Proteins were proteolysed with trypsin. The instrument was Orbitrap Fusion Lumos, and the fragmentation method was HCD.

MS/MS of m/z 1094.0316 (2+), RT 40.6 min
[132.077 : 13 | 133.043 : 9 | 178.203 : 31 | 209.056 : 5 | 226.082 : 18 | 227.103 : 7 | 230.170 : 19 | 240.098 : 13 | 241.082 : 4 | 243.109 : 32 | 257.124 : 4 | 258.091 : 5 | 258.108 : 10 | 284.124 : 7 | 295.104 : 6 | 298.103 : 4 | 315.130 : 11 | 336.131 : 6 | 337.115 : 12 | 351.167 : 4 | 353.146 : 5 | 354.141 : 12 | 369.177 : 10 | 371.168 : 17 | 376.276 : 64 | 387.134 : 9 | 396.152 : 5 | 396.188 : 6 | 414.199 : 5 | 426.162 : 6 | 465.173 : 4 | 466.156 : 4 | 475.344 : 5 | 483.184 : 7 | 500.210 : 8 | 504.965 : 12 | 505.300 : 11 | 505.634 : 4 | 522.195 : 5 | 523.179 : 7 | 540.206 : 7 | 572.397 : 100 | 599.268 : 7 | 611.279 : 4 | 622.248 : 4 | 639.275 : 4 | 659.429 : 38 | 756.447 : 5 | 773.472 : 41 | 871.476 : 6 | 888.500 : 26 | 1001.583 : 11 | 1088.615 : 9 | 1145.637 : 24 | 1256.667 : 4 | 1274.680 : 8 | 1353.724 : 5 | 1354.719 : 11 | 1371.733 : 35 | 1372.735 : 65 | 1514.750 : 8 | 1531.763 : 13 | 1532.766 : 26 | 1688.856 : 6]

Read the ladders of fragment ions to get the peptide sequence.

Neutral precursor mass: 2186.049 Da, from m/z 1094.0316 at charge 2+.

Series: y; read from: C-terminus; start: water plus a proton (19.018):
y1 376.276: +357.258 = K(+229.16)
y2 475.344: +99.068 = V
y3 572.397: +97.053 = P
y4 659.429: +87.032 = S
y5 773.472: +114.043 = N
y6 888.500: +115.028 = D
y7 1001.583: +113.083 = L/I
y8 1088.615: +87.032 = S
y9 1145.637: +57.022 = G
y10 1274.680: +129.043 = E
y11 1371.733: +97.053 = P
y12 1531.763: +160.030 = C(+57.02)
The whole peptide (MH+) lies 655.29 above the last y ion, matching a stretch of undetermined residues

b-ion ladder, read starting at the N-terminus, from a single proton (1.007):
b2 243.109: +242.102 = a gap that may be N + Q (this step gives no order)
b3 371.168: +128.059 = Q
b4 500.210: +129.042 = E

The complement of y 1531.763 lies 156.09 from b 500.210: a gap that may be R, or G + V (this step gives no order)

Result: (242.102 Da)QE(156.09 Da)C(+57.02)PEGSLDNSPVK(+229.16), incomplete where a mass is shown. Leu and Ile weigh the same, so both are written L.

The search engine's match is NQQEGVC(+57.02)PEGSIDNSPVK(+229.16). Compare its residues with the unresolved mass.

242.102: NQ, 242.102 by calculation
156.09: GV, 156.090 by calculation
The peptide's calculated mass is 2186.048 Da.

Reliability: confident, 99%
Peak labels: 376.276 = y1 +K(+229.16), 475.344 = y2 +V, 572.397 = y3 +P, 659.429 = y4 +S, 773.472 = y5 +N, 888.500 = y6 +D, 1001.583 = y7 +I, 1088.615 = y8 +S, 1145.637 = y9 +G, 1274.680 = y10 +E, 1371.733 = y11 +P, 1531.763 = y12 +C(+57.02), 243.109 = b2 +NQ, 371.168 = b3 +Q, 500.210 = b4 +E, 756.447 = y5-NH3, 871.476 = y6-NH3, 1256.667 = y10-H2O, 1353.724 = y11-H2O, 1514.750 = y12-NH3, 226.082 = b2-NH3, 354.141 = b3-NH3, 483.184 = b4-NH3, 540.206 = b5-NH3, 639.275 = b6-NH3, 227.103 = internal-PE, 240.098 = internal-QE-H2O, 257.124 = internal-QQ, 258.091 = internal-C(+57.02)P, 258.108 = internal-QE, 284.124 = internal-PEG, 315.130 = internal-QEG, 387.134 = internal-C(+57.02)PE, 414.199 = internal-QEGV, 599.268 = internal-PEGSID, 133.043 = immonium C(cam), 230.170 = tag ion